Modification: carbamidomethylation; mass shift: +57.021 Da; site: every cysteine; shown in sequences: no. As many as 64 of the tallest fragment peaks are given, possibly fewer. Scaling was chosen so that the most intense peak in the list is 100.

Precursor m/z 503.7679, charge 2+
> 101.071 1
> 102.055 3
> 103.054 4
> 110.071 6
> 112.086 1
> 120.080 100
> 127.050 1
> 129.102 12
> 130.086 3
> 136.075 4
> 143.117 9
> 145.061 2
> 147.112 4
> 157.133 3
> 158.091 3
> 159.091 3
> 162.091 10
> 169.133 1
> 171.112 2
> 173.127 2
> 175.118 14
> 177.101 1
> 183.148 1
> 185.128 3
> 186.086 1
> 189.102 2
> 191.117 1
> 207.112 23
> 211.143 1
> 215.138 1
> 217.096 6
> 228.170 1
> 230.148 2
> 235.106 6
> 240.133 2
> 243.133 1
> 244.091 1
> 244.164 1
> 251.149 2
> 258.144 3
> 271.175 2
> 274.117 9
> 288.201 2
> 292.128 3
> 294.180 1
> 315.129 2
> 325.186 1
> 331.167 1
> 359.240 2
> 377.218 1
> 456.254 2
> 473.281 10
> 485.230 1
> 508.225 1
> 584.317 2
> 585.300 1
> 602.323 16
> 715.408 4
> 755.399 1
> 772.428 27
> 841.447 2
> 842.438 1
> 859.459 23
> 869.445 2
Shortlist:
  FSGLENALR - 0.99
Formula: C44H71N13O14; Monoisotopic mass: 1005.5243 Da; Precursor error: -3.1 ppm; Share of listed intensity explained: 80%; Cleavages seen: 8 of 8; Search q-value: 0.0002; Order not shown by the fragments: none
Fragment assignments: 102.055: Imm-E; 112.086: Imm-R-NH3; 120.080: Imm-F; 127.050: int SG-H2O; 143.117: int GL-CO; 145.061: int SG; 157.133: int AL-CO; 158.091: y1-NH3; 171.112: int GL; 175.118: y1; 185.128: int AL; 186.086: int NA; 207.112: a2; 215.138: int LE-CO; 217.096: b2-H2O; 235.106: b2; 240.133: int SGL-H2O; 243.133: int LE; 244.091: int EN; 258.144: int SGL; 271.175: y2-NH3; 274.117: b3-H2O; 288.201: y2; 292.128: b3; 315.129: int ENA; 359.240: y3; 456.254: y4-NH3; 473.281: y4; 584.317: y5-H2O; 585.300: y5-NH3; 602.323: y5; 715.408: y6; 755.399: y7-NH3; 772.428: y7; 841.447: y8-H2O; 842.438: y8-NH3; 859.459: y8

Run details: Cleaved with trypsin. The fragmentation method was HCD, and the measurements were made on Q Exactive HF.